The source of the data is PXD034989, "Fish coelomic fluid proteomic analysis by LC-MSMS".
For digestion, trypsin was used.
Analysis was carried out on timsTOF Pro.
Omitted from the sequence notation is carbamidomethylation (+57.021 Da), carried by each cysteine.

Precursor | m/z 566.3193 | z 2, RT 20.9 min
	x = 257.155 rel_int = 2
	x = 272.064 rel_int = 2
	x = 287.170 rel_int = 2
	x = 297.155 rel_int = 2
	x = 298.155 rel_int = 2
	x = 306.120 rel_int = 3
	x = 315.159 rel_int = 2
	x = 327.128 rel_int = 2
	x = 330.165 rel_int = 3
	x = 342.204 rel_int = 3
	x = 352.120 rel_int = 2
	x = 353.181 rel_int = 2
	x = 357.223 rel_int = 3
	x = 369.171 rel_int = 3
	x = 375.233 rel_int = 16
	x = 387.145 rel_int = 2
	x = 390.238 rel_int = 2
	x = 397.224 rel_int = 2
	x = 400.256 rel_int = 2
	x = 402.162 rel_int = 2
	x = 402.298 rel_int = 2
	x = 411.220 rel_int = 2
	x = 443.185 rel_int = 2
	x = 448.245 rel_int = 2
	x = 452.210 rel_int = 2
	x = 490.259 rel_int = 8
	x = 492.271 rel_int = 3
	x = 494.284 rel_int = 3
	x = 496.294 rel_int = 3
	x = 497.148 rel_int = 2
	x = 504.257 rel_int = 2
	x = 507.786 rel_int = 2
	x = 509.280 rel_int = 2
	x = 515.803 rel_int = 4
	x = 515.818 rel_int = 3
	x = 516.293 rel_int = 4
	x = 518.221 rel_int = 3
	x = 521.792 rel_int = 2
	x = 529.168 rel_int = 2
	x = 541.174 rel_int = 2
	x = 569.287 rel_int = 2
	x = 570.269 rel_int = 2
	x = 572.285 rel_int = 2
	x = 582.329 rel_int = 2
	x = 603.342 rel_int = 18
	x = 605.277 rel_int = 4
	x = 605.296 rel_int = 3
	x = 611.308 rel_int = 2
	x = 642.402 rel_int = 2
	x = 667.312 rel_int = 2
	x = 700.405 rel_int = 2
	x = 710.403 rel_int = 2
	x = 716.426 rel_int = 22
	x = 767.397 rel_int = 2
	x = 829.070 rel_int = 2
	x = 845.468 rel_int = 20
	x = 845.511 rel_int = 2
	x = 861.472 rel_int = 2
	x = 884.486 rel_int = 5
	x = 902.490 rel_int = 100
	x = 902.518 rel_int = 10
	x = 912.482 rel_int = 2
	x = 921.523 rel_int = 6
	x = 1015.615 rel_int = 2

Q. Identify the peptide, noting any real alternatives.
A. TKGEILDTVR
Est. probability: 99%

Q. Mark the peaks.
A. 287.170 b(3); 330.165 internal-LDT; 357.223 y(3)-H2O; 375.233 y(3); 490.259 y(4); 603.342 y(5); 716.426 y(6); 845.468 y(7); 884.486 y(8)-H2O; 902.490 y(8)